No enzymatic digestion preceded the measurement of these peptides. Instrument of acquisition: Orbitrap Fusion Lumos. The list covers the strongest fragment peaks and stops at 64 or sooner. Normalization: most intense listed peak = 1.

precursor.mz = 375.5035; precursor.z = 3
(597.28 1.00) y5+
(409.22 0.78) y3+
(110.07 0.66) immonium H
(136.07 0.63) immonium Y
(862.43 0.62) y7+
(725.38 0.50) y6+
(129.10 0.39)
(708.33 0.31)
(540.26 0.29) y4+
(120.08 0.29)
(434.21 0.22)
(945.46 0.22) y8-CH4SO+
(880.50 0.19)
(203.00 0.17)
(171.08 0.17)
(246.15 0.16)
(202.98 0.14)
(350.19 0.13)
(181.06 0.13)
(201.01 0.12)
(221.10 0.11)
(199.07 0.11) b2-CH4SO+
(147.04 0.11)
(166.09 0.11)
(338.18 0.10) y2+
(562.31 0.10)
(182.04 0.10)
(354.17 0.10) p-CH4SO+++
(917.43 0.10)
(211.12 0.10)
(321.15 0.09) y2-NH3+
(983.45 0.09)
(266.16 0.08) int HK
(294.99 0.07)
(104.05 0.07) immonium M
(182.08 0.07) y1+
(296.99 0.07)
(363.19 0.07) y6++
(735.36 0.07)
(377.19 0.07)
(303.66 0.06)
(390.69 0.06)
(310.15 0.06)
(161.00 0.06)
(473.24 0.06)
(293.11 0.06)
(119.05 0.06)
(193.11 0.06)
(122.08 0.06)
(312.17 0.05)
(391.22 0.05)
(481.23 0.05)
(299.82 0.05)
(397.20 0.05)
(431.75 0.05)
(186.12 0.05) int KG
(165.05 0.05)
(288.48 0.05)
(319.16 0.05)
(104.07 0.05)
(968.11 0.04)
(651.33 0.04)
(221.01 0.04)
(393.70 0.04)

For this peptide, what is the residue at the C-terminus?
The residue is tyrosine (Y).

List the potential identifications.
  DM[Oxidation]HKGMARY 0.99

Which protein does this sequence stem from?
Zinc finger and BTB domain-containing protein 1 (ZBTB1, Q9Y2K1, Homo sapiens), residues 626 to 634.

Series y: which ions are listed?
y1, y2, y3, y4, y5, y6 and y7.